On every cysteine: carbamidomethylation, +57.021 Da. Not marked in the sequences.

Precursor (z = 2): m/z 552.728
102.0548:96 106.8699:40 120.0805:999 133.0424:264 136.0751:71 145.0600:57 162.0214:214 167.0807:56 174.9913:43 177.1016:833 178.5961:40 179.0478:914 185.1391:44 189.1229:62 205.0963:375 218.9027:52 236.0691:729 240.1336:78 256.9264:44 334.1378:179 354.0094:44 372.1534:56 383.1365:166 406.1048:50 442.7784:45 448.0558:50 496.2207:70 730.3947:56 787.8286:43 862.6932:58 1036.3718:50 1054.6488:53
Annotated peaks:
y1 +C 179.0478
y2 +G 236.0691
y3 +F 383.1365
y4 +L 496.2207
b2 +GF 205.0963
b3 +E 334.1378
a2 177.1016
int GS 145.0600
immonium E 102.0548
immonium F 120.0805
immonium C(cam) 133.0424
First choice: GFEMGSLFGC
P(correct): 99%
Theoretical neutral mass: 1103.4416 Da
Backbone bonds with an ion: 6 of 9
Observed mass: 1103.441 Da
Order not fixed by the main ion series: G1-F2, M4-S6

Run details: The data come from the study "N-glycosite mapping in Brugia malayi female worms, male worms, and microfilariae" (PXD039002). The origin of the sample is Brugia malayi. Sample conditions: material: whole worms; time: adult female; treatment: PNGase F deglycosylation in 18O water; extract: total tryptic peptides (no enrichment). The sample was digested using trypsin. Instrument: Q Exactive (fragmentation by HCD).